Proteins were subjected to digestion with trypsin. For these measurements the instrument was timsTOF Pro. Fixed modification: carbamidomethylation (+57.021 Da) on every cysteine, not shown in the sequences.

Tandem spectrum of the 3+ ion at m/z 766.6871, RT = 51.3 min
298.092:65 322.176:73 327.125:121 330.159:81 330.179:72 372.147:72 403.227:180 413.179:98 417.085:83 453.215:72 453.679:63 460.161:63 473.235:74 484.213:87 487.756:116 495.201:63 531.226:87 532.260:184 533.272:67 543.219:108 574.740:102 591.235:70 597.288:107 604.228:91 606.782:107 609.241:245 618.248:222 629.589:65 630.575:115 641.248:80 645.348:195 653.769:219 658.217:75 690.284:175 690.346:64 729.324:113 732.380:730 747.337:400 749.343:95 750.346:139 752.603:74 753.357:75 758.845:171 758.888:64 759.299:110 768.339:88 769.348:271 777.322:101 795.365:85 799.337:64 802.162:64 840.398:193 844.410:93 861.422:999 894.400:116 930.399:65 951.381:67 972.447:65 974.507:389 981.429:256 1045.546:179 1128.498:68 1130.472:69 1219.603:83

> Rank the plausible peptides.
MIGQMESSSQSSALESLEEVR, high

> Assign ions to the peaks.
403.227 [y3] | 413.179 [b4-NH3] | 487.756 [y8++] | 645.348 [y5] | 690.284 [b6] | 732.380 [y6] | 777.322 [b7] | 861.422 [y7] | 951.381 [b9] | 974.507 [y8] | 1045.546 [y9] | 1219.603 [y11]

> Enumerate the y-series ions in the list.
y3, y5, y6, y7, y8, y9 and y11.

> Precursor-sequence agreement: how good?
The theoretical value, m/z 766.6911, yields a relative error of -5.2 ppm.

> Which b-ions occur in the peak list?
b6, b7 and b9.